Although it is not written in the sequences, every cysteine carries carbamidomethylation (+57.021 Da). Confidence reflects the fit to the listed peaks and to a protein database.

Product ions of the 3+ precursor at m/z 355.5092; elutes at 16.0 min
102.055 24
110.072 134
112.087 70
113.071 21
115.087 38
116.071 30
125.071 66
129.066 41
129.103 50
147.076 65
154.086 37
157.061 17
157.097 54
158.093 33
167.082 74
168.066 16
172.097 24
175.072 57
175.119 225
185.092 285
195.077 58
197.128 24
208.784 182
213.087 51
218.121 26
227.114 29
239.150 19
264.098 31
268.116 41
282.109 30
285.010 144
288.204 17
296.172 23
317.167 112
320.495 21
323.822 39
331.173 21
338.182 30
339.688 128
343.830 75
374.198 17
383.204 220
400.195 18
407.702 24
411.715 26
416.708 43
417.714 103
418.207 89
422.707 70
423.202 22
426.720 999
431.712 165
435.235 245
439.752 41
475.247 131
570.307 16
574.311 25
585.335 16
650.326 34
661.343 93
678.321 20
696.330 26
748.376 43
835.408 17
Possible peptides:
  DPSSSRPYR 99%
Formula: C44H69N15O16 | Explained intensity: 65% | Bond coverage: 8 of 8 | Precursor neutral mass: 1063.506 Da
What each peak is:
y7++ 426.72
a2 185.09
y3 435.24
y1 175.12
y6++ 383.20
y8++ 475.25
y5++ 339.69
y8+++ 317.17
y7-H2O++ 417.71
y5-NH3 661.34
y3-NH3 418.21
Imm-R-NH3 112.09
int. SS-CO 147.08
b2-H2O 195.08
int. SS 175.07
b2 213.09
y6-NH3 748.38
y1-NH3 158.09
b3-H2O 282.11
y2 338.18
y3++ 218.12
y4-NH3 574.31
y4++ 296.17
y5-NH3++ 331.17
int. SS-H2O 157.06
y6-H2O++ 374.20
y7-NH3 835.41

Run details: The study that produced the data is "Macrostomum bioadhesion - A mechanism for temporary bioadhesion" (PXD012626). Source organism: Macrostomum lignano. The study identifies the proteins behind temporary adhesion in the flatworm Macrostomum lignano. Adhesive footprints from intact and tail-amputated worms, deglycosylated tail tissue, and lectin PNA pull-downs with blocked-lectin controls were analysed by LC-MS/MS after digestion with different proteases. The sample: strain: DV1; material: tail tissue; extract: deglycosylated. Proteolytic enzyme: trypsin. Spectra from Q Exactive, fragmentation method HCD.